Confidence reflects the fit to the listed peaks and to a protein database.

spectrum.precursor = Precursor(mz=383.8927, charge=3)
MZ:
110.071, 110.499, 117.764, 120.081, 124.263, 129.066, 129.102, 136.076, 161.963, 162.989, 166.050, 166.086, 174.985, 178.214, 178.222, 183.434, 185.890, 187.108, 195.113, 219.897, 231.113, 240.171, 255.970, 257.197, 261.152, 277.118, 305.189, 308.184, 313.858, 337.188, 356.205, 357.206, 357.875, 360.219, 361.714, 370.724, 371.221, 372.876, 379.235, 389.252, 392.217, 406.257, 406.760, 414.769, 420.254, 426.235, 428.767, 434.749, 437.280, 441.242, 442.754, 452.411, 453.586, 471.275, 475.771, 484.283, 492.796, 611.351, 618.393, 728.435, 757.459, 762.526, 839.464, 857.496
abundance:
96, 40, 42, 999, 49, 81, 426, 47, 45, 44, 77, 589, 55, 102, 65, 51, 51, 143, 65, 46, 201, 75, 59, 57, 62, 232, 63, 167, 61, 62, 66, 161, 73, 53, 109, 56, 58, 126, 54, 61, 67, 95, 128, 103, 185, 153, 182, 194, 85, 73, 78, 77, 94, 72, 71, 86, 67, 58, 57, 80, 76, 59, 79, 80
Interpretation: KKKEKDVQF (prob. 98%)
Mass error: +0.8 ppm
Intensity explained: 42%
Bonds covered: 4 of 8
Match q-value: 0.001
Protein: Transmembrane 9 superfamily member 4 (TM9SF4, Q92544)
Position in protein: 155-163
Marked peaks:
120.081,imm F
129.102,b2(2+)
166.086,y1
240.171,b2-NH3
257.197,b2
277.118,y2-NH3
370.724,b6-NH3(2+)
379.235,b6(2+)
420.254,b7-NH3(2+)
428.767,b7(2+)
484.283,b8-NH3(2+)
492.796,b8(2+)
757.459,b6

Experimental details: Material from Homo sapiens was analysed. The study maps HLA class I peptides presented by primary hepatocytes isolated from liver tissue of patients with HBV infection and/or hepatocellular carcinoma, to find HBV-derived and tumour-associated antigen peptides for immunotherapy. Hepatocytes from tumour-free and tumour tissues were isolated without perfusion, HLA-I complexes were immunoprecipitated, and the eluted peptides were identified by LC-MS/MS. Experimental condition: extract: HLA-I bound peptides (immunoprecipitation). The experiment did not involve protease digestion of the sample. Spectra from Orbitrap Fusion Lumos, fragmentation method HCD.